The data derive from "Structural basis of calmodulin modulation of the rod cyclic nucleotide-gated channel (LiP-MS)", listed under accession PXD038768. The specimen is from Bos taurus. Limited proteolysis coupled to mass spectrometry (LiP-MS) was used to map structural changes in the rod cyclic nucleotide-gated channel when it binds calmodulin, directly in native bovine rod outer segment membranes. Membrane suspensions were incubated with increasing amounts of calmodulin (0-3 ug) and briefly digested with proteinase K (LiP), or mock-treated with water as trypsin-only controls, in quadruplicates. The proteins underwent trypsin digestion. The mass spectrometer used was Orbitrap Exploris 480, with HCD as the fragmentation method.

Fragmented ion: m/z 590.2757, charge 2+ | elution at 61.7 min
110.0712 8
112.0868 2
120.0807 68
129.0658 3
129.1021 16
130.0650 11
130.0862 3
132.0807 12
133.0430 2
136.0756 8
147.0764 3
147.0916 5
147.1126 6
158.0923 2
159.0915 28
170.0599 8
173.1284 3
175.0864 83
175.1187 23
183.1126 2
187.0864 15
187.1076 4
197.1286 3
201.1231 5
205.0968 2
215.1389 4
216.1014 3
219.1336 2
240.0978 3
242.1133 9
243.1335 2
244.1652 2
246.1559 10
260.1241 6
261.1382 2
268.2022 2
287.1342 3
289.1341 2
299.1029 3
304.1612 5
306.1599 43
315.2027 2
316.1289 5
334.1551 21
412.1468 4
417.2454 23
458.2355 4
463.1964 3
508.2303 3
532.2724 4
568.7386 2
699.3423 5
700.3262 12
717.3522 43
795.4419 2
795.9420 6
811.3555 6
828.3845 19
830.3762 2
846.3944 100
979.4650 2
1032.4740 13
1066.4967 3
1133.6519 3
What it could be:
#1 FWEQGDLER	firm, 99%
Modified residues: none
Monoisotopic mass: 1178.5356 Da
Explained intensity: 60%
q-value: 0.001
Cleavage: one end was not made by the enzyme
Assigned peaks:
mz,ion
112.09,Imm-R-17
120.08,Imm-F
158.09,y1-17
159.09,Imm-W
175.12,y1
215.14,int. LE-28
243.13,int. LE
287.13,y2-17
304.16,y2
306.16,a2
316.13,int. WE
334.16,b2
417.25,y3
463.20,b3
508.23,y8-17^2
532.27,y4
699.34,y6-18
700.33,y6-17
717.35,y6
828.38,y7-18
846.39,y7
1032.47,y8